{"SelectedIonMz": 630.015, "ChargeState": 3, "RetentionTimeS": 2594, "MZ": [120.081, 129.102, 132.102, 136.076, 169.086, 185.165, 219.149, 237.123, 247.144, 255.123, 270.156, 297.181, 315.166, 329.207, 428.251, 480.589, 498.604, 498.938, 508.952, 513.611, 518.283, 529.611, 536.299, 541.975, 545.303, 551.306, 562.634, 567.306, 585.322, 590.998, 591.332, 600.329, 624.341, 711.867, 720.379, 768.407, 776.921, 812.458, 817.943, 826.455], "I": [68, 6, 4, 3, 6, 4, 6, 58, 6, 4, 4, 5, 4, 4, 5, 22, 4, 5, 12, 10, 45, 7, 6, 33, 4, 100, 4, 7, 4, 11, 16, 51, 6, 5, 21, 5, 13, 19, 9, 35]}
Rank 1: [Acetyl]-ARPRPREYKAGDLVFA [0.90]
Elemental formula: C85H134N26O23
Share of listed intensity explained: 36%
Cleavages seen: 4 of 15
Taxon: Mus musculus
Measured neutral mass: 1887.023 Da
Order not fixed by the main ion series: A1-R2, P3-D12, F15-A16
Peaks accounted for:
120.081,imm(F)
136.076,imm(Y)
237.123,y2
270.156,b2
624.341,p-NH3^3
711.867,b12-NH3^2
720.379,b12^2
768.407,b13-NH3^2
776.921,b13^2
817.943,b14-NH3^2
826.455,b14^2

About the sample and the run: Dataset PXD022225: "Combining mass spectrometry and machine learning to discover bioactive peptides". The sample was prepared from Mus musculus. Experimental condition: material: brain; strain: C57BL/KS; genotype: Lepr db/+; health: lean control; time: age 15 weeks. No protease was added before measurement. Fragmentation technique: HCD.